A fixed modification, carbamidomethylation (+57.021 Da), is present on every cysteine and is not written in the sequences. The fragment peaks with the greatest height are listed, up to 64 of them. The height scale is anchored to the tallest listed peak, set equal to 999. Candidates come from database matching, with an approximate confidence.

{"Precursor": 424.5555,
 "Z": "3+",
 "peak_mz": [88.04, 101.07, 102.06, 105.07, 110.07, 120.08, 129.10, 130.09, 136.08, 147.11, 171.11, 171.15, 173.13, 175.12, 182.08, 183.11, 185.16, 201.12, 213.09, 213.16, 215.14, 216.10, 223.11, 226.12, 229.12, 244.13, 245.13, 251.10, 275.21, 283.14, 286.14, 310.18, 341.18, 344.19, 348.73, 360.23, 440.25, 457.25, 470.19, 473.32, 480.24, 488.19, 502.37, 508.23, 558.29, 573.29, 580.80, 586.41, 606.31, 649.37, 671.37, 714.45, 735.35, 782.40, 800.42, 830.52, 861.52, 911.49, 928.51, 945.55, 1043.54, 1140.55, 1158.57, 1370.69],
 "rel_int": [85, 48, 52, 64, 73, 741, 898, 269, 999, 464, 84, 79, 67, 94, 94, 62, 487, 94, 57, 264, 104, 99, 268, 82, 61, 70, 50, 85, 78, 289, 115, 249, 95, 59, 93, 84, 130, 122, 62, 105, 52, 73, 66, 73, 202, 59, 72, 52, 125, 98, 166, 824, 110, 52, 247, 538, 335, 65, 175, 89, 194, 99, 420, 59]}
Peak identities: Imm-Y (136.08) | y1-18 (129.10) | Imm-F (120.08) | y1 (147.11) | y9 (1158.57) | y1-17 (130.09) | y2 (310.18) | y6 (800.42) | y4 (558.29) | y8 (1043.54) | y7 (928.51) | y5 (671.37) | y3 (457.25) | y9-18 (1140.55) | a2 (201.12) | Imm-D (88.04) | y7-17 (911.49) | b2 (229.12) | y6-18 (782.40) | Imm-E (102.06)
Best hit: IDDKEITFYK
Probability: 99%
Lower-ranked matches: nothing close
Calculated monoisotopic mass: 1270.6445 Da; Share of listed intensity explained: 49%; Bonds covered: 9 of 9; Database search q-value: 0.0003; Protein's organism: Nematostella vectensis; Residues the ladder does not order: none

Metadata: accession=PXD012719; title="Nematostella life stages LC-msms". The sample comes from Nematostella vectensis. Proteins were subjected to digestion with trypsin. MS used: Q Exactive. Processing: isotope clusters collapsed and converted to charge 1; other peaks left as measured.